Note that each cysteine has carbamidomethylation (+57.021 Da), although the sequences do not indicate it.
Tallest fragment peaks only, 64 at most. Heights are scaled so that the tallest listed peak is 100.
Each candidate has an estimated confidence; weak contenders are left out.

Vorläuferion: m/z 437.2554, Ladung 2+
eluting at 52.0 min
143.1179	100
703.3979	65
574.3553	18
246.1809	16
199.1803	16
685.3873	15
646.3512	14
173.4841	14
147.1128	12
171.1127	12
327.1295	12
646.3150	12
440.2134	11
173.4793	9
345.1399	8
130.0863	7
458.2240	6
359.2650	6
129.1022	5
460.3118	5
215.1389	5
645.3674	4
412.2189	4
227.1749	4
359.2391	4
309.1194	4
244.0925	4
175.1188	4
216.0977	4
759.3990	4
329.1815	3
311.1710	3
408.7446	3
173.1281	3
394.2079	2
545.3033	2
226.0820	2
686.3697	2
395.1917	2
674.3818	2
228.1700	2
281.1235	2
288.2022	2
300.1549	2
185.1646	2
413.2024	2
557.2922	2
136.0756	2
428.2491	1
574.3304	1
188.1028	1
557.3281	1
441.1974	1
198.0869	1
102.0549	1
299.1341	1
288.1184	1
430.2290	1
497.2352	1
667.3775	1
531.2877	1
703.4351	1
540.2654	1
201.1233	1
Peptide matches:
1. GLENTLVK, 99%
Modifications: none; Molecular formula: C38H68N10O13; Calculated monoisotopic mass: 872.4967 Da; Error: -0.6 ppm; Intensity explained: 70%; Backbone bonds with an ion: 7 of 7; Protein: Uncharacterized protein (CHLRE_06g298350v5, A8IP37); Residues: 134-141; Order not fixed by the main ion series: none
Assigned peaks:
102.0549 Imm-E
129.1022 y1-H2O
130.0863 y1-NH3
143.1179 a2
147.1128 y1
171.1127 b2
188.1028 int(NT-CO)
198.0869 int(NT-H2O)
215.1389 int(TL)
216.0977 int(NT)
226.0820 int(EN-H2O)
228.1700 y2-H2O
244.0925 int(EN)
246.1809 y2
300.1549 b3
311.1710 int(NTL-H2O)
327.1295 int(ENT-H2O)
329.1815 int(NTL)
345.1399 int(ENT)
359.2650 y3
408.7446 y7^2+
428.2491 precursor-H2O^2+
458.2240 int(LENT)
460.3118 y4
497.2352 b5-H2O
557.3281 y5-NH3
574.3553 y5
685.3873 y6-H2O
686.3697 y6-NH3
703.3979 y6

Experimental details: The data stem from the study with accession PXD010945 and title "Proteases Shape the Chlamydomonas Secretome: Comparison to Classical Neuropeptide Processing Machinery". Sample organism: Chlamydomonas reinhardtii. Sample conditions: material: soluble secretome of mating gametes; extract: SDS-PAGE gel slice, tryptic digest. The protease used was trypsin. The instrument in this experiment was Orbitrap Fusion; ions were fragmented by HCD.